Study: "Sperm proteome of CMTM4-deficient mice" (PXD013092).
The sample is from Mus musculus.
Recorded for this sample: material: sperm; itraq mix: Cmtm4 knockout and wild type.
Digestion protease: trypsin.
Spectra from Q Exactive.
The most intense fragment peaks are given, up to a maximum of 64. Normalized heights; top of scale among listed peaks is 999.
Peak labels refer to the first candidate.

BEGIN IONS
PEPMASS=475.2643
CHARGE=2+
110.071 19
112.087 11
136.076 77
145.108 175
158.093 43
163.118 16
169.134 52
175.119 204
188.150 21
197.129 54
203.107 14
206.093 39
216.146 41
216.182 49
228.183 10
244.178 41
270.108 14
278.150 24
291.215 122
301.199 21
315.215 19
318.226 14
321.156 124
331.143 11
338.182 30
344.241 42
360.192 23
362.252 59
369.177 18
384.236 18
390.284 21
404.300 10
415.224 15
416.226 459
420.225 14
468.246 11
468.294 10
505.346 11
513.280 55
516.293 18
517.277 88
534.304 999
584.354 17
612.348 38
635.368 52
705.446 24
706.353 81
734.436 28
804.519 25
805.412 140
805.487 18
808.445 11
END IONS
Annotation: {"112.087": "immonium R-NH3", "136.076": "immonium Y", "145.108": "intact tag", "158.093": "y1-NH3", "169.134": "internal PV-CO", "175.119": "y1", "197.129": "internal PV", "216.182": "a1", "244.178": "b1", "270.108": "internal GDP", "301.199": "b2", "321.156": "y2-NH3", "338.182": "y2", "360.192": "internal PVY", "369.177": "internal GDPV", "416.226": "b3", "420.225": "y3-NH3", "513.280": "b4", "516.293": "y4-H2O", "517.277": "y4-NH3", "534.304": "y4", "584.354": "a5", "612.348": "b5", "706.353": "y6"}
What it could be:
  [+144.1021]-VGDPVYR (prob. 99%)
Elemental formula: C40[13C]3H68N11[15N]O12
Precursor error: -1.1 ppm
Explained intensity: 76%
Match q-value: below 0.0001
Protein: Mitochondrial amidoxime reducing component 2 (Mtarc2, Q922Q1)
Species: Mus musculus
Stretches of unproven order: none